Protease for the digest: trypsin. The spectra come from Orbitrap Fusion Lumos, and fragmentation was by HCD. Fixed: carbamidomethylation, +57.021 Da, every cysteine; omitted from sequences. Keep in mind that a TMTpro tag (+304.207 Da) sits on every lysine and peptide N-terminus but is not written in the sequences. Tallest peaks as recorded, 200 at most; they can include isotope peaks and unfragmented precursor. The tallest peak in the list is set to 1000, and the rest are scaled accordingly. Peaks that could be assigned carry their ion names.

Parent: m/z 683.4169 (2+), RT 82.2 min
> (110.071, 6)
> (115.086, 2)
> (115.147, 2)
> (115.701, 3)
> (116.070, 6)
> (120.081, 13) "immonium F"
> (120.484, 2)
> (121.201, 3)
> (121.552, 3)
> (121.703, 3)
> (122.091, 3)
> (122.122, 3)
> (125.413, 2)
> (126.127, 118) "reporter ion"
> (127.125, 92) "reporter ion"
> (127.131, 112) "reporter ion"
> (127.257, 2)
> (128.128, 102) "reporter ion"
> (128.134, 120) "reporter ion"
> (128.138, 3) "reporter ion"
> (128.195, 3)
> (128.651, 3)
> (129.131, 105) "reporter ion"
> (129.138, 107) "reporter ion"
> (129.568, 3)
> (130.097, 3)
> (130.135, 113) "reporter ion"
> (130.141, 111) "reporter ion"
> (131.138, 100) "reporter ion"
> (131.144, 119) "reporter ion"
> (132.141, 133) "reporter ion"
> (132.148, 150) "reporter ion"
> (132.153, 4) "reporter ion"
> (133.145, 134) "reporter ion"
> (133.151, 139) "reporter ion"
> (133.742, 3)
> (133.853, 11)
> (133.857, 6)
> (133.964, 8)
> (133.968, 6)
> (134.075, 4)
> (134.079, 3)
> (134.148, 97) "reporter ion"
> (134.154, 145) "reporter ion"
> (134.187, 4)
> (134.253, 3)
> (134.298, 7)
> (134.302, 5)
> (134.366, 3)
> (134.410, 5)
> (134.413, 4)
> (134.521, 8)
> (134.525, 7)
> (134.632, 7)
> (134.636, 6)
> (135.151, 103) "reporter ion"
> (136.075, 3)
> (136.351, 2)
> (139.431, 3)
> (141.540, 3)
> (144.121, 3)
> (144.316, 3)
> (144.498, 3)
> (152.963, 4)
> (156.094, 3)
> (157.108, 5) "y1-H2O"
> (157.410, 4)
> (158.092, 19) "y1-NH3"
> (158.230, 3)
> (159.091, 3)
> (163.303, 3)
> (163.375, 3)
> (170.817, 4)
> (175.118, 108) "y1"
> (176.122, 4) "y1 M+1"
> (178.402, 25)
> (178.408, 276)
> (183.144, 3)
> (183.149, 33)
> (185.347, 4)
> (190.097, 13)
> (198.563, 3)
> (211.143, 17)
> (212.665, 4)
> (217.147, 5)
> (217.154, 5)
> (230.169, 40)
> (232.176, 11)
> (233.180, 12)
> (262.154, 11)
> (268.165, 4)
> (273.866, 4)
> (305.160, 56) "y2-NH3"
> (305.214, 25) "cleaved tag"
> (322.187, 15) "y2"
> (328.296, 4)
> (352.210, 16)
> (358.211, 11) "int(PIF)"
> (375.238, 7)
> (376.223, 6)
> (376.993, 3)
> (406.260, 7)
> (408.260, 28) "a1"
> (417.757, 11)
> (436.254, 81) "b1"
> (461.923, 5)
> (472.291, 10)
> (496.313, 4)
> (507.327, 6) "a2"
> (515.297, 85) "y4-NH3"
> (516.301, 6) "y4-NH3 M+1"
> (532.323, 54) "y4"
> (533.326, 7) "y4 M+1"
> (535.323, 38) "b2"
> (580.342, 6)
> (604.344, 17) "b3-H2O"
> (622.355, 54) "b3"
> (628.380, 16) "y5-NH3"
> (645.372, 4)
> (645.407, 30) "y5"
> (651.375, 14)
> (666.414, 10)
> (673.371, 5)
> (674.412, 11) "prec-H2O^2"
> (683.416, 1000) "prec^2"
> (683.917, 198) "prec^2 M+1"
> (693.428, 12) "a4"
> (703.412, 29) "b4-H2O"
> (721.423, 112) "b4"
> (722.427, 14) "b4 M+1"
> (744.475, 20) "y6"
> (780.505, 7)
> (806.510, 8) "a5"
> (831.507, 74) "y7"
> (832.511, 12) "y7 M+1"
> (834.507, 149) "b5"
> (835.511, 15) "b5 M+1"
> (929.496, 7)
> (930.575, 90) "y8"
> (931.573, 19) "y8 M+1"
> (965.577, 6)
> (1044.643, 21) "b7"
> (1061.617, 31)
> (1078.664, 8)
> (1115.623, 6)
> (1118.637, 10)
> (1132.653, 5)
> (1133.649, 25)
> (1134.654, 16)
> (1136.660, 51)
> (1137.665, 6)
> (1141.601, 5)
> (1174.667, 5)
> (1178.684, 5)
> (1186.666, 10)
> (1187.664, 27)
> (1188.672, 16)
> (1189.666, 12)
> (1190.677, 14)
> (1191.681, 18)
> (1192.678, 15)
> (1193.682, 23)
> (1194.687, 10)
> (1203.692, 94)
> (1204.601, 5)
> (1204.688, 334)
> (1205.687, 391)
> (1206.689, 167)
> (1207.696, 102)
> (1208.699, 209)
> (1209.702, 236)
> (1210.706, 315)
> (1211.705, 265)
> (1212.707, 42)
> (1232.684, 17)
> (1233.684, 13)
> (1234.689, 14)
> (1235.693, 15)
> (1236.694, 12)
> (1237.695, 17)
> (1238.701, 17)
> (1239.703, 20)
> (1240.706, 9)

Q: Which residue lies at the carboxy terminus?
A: Arginine [R].

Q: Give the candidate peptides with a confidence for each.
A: MVSVLPIFR
Match probability: 0.99
Could also be: none found

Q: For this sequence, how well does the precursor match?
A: +1.3 ppm, based on a calculated m/z of 683.4160.